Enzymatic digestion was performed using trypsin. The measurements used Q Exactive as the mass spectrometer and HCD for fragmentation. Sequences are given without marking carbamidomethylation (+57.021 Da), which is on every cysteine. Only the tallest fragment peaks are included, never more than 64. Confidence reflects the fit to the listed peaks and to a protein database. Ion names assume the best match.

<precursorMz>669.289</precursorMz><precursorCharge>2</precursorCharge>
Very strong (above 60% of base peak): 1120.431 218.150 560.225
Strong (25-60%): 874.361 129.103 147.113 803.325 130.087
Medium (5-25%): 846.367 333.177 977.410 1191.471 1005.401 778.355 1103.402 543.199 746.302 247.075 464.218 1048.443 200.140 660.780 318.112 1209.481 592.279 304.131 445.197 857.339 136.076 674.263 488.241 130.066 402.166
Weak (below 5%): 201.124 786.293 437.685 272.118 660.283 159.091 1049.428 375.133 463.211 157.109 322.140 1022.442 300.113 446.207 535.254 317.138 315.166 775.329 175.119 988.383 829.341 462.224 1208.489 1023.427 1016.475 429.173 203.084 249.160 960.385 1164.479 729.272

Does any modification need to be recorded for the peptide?
Negative.

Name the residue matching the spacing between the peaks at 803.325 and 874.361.
A residue mass of 71.037, that of alanine (A), matches the observed gap of 71.036.

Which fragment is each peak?
129.103 y1-H2O; 130.087 y1-NH3; 147.113 y1; 159.091 immonium W; 200.140 y2-H2O; 201.124 y2-NH3; 203.084 AM internal; 218.150 y2; 247.075 MD internal; 300.113 b2-NH3; 315.166 y3-H2O; 317.138 b2; 318.112 AMD internal; 333.177 y3; 375.133 GAMD internal; 402.166 b6^2; 429.173 b7-NH3^2; 437.685 b7^2; 445.197 b3; 446.207 y4-H2O; 464.218 y4; 535.254 y5; 543.199 b4-NH3; 560.225 b4; 592.279 y6; 660.283 precursor-H2O^2; 660.780 precursor-NH3^2; 729.272 b5-NH3; 746.302 b5; 775.329 a6; 778.355 y7; 786.293 b6-NH3; 803.325 b6; 846.367 a7; 857.339 b7-NH3; 874.361 b7; 977.410 a8; 988.383 b8-NH3; 1005.401 b8; 1103.402 b9-NH3; 1120.431 b9; 1191.471 b10

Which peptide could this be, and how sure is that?
RCQDWGAMDAK
Certainty: firm
Other possibilities: none

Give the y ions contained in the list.
y1, y2, y3, y4, y5, y6 and y7.

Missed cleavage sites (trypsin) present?
n = 1; after R1.

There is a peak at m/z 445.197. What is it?
The signal at m/z 445.197 is annotated b3: the first 3 residues (RCQ), charge 1+.

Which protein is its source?
Gamma-crystallin C (CRYGC, P07315), residues 153 to 163.